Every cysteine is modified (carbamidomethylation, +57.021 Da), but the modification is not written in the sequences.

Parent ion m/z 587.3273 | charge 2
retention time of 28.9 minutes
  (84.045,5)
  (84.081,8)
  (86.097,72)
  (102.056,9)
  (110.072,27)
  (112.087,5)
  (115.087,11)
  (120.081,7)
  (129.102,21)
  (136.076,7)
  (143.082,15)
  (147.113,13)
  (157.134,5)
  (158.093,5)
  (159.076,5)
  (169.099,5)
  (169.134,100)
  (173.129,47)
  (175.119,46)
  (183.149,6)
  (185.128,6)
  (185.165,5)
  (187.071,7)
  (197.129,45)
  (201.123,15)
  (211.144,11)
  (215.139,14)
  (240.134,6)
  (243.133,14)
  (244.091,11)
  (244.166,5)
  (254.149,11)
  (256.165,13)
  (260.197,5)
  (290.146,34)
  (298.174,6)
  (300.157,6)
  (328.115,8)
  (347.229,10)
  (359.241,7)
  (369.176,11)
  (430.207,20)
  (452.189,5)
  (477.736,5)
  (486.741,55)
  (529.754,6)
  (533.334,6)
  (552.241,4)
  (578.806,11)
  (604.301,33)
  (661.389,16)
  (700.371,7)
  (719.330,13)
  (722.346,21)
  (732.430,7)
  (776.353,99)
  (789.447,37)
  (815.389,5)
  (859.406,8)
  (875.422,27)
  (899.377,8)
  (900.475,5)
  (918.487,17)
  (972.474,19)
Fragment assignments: 147.113 [y1+] | 347.229 [y3+] | 533.334 [y5+] | 661.389 [y7+] | 732.430 [y8+] | 789.447 [y9+] | 918.487 [y10+] | 143.082 [b2+] | 256.165 [b3+] | 129.102 [y1-H2O+] | 900.475 [y10-H2O+] | 115.087 [a2+] | 300.157 [internal LEG] | 84.045 [imm(E-H2O)] | 84.081 [imm(K-NH3)] | 86.097 [imm(L/I)] | 102.056 [imm(E)]
Ranked matches: {"AALEGAGASVTVK": "99%"}
Modified residues: none | Chemical formula: C50H88N14O18 | Monoisotopic mass: 1172.6401 Da | Precursor mass error: -0.0 ppm | Bond coverage: 8 of 12 | Protein: Large ribosomal subunit protein bL12 (rplL, Q0RRT2) | Position in protein: 118-130 | Taxon: Frankia alni | Observed mass: 1172.640 Da | Order not shown by the fragments: G7-A8, S9-V10, T11-V12
Likely co-fragmented peptide: SLPVGDGGEVSR, 2+, precursor 586.80. Ions: 175.119 [y1+] | 201.123 [b2+] | 298.174 [b3+] | 604.301 [y6+] | 719.330 [y7+] | 776.353 [y8+] | 875.422 [y9+] | 972.474 [y10+]

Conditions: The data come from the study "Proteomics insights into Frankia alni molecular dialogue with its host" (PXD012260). The sample derives from Frankia alni ACN14a. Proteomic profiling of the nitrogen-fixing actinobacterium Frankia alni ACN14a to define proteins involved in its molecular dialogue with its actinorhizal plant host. Recorded for this sample: strain: ACN14a. Digestion enzyme: trypsin. Spectra from Q Exactive.